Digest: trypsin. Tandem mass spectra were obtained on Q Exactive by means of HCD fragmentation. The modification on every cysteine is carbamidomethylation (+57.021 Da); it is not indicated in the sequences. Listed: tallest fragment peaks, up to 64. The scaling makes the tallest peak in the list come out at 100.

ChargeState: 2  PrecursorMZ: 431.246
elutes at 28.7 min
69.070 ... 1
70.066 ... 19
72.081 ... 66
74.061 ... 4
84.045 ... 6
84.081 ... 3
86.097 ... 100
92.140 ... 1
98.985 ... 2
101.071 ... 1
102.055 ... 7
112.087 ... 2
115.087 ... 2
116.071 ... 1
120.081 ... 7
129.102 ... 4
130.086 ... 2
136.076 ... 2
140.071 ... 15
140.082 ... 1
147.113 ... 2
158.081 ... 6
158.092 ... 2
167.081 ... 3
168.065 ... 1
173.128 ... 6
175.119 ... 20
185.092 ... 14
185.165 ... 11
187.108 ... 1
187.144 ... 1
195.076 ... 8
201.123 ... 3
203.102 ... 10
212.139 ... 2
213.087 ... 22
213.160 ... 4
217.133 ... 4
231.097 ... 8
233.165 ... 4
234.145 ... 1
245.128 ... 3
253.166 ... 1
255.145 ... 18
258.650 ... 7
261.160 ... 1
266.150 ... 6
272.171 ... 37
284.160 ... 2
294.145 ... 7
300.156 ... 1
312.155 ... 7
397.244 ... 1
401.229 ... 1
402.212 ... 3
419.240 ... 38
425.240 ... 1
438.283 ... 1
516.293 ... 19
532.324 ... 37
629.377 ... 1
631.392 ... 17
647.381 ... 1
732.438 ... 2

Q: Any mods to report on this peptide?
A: Nope.

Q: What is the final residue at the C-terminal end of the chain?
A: R (arginine).

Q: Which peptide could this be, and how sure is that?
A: ETVLFPR
P(correct): 99%
Alternative assignments: -

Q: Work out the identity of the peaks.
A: 175.119 (y1+), 272.171 (y2+), 419.240 (y3+), 532.324 (y4+), 631.392 (y5+), 732.438 (y6+), 231.097 (b2+), 158.092 (y1-NH3+), 255.145 (y2-NH3+), 401.229 (y3-H2O+), 402.212 (y3-NH3+), 213.087 (b2-H2O+), 312.155 (b3-H2O+), 425.240 (b4-H2O+), 102.055 (a1+), 203.102 (a2+), 173.128 (internal TV-CO), 185.165 (internal VL-CO), 201.123 (internal TV), 213.160 (internal VL), 217.133 (internal FP-CO), 233.165 (internal LF-CO), 245.128 (internal FP), 261.160 (internal LF), 70.066 (imm P), 72.081 (imm V), 74.061 (imm T), 84.045 (imm E-H2O), 86.097 (imm L/I), 112.087 (imm R-NH3), 120.081 (imm F)